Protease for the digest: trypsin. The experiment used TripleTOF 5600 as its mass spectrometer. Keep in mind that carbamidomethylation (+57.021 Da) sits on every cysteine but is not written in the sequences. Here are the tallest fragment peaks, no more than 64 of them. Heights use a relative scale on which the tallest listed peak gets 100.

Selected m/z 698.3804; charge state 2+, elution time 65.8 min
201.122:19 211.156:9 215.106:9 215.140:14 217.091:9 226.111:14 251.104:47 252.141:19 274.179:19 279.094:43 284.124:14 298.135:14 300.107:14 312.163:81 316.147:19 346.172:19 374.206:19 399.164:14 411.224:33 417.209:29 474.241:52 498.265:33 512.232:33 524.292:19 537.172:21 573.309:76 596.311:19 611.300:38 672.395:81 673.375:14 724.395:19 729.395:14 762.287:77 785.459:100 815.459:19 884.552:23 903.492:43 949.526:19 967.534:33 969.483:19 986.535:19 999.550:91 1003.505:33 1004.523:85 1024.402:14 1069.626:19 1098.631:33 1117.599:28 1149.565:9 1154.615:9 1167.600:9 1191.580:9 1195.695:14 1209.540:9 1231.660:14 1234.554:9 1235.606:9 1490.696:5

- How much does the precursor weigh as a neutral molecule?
  The m/z less the proton mass (1.00728), all multiplied by 2, is 1394.746 Da.

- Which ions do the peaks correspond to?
    474.24 y5
  573.31 y6 +V
  785.46 y8 +IV
  999.55 y10 +DV
  1098.63 y11 +V
  1195.70 y12 +P
  298.14 b3 +(ac)-ASP
  512.23 b5 +VD
  611.30 b6 +V
  724.40 b7 +I
  411.22 int. PVDV

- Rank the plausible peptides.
    (ac)-ASPVDVIVVGAGNR [very high]